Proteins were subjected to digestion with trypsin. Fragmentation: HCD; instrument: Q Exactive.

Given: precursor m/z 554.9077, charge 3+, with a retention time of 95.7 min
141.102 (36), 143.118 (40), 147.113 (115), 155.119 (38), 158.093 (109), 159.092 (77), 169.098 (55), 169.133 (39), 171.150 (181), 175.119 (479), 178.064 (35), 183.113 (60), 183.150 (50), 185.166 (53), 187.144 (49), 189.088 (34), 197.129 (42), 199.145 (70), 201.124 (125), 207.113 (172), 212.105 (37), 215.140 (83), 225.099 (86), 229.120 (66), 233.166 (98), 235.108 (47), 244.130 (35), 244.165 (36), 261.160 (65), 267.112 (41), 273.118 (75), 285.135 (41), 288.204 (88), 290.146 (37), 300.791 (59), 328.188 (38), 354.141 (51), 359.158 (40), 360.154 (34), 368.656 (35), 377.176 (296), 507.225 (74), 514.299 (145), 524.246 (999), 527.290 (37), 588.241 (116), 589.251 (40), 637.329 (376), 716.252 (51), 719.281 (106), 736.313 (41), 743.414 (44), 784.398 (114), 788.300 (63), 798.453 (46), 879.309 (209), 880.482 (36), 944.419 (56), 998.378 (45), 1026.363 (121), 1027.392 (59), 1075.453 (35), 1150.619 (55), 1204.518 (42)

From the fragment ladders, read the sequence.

Neutral precursor mass: 1661.701 Da, from m/z 554.9077 at charge 3+.

y series, read from the C-terminus, beginning at water plus a proton (19.018):
y1 175.119: +156.101 = R
y2 290.146: +115.027 = D
y3 377.176: +87.030 = S
y4 524.246: +147.070 = F
y5 637.329: +113.083 = L/I
y6 784.398: +147.069 = F
y7 944.419: +160.021 = C(+57.02)
y9 1204.518: +260.099 = a gap consistent with E + M, or P + Y
From the final y ion to the full peptide (MH+): 458.19 = an unread stretch

b series, reading in from the N-terminus, initial value a proton (1.007):
b2 235.108: +234.101 = a gap consistent with A + Y, or F + S, or H + P
b ion 588.241: +353.133 = an unread stretch
b ion 719.281: +131.040 = M
b ion 879.309: +160.028 = C(+57.02)

The complement of y 1204.518 lies 224.09 from b 235.108: a gap consistent with H + S
The complement of y 1204.518 lies 129.04 from b 588.241: E

What the steps support is <234.101><224.09>EMC[+57.0215]FLFSDR; they leave the rest open. Each L may be isoleucine.

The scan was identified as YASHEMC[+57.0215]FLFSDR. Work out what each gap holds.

234.101: YA, 234.100 by calculation
224.09: SH, 224.091 by calculation
Whole peptide: calculated 1661.697 Da, measured 1661.701.

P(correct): 0.99
Fragment annotation:
y1: 175.119
y2: 290.146
y3: 377.176
y4: 524.246
y5: 637.329
y6: 784.398
y7: 944.419
y9: 1204.518
b2: 235.108
b5: 588.241
b6: 719.281
b7: 879.309
y1-17: 158.093
y2-17: 273.118
y3-17: 360.154
y4-17: 507.225
a2: 207.113
int SH: 225.099
int FL-28: 233.166
int FL: 261.160
int SHE: 354.141